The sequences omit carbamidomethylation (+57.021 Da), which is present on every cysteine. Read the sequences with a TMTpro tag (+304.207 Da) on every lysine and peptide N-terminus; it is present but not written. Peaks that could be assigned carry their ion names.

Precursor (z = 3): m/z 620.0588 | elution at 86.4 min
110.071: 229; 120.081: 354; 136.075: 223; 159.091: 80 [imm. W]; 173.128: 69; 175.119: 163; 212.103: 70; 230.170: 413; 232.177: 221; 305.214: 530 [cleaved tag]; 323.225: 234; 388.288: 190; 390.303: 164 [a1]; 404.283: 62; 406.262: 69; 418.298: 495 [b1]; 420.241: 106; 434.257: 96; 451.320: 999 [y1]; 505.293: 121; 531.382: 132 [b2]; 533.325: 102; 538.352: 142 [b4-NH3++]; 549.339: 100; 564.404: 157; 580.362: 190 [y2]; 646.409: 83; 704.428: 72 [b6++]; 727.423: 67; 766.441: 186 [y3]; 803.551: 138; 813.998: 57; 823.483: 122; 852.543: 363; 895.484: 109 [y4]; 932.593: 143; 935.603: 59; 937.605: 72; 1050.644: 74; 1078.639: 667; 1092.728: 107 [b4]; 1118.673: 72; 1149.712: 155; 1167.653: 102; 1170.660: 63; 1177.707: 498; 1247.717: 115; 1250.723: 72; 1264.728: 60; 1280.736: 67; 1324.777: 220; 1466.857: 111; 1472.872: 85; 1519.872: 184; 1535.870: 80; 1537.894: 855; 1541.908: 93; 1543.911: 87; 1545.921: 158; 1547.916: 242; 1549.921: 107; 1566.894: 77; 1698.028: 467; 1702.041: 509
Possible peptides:
1. LLKEWEK (confidence 99%)
Mods: only the fixed ones; Calculated monoisotopic mass: 1857.1546 Da; Share of listed intensity explained: 26%; Backbone bonds with an ion: 6 of 6; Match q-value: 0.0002; Taxon: Mus musculus; Observed mass: 1857.155 Da; Order taken from the database: none
Likely interfering peptide: KDPEVFQTVSDGLK (4+, m/z 619.61): 564.404 [y2], 823.483 [y5], 852.543 [b2], 1078.639 [b4], 1177.707 [b5], 1324.777 [b6]

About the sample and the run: The specimen is from Mus musculus. Experimental condition: material: chondrocytes; extract: total protein (unenriched); fraction: 07. The proteins underwent trypsin digestion. The spectra were recorded on Orbitrap Fusion Lumos.